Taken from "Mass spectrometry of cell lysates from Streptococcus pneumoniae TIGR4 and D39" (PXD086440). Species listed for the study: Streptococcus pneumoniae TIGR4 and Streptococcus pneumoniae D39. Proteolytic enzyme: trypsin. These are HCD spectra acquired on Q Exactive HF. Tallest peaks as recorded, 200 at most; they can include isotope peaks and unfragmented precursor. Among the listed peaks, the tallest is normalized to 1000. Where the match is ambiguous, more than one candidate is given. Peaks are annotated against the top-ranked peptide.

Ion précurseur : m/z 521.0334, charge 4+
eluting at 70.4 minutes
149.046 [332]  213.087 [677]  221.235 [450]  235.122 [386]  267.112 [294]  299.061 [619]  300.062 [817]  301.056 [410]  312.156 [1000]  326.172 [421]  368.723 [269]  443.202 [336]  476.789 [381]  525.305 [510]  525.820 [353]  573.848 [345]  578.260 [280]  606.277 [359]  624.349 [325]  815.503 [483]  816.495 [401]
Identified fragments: 815.503 = y7; 476.789 = y8++ +H; 525.305 = y9++ +P; 326.172 = b3 +IPD
Possible sequences:
* IPDVMYVVDPHKEQIAVK | 0.60
* another sequence or form | 0.40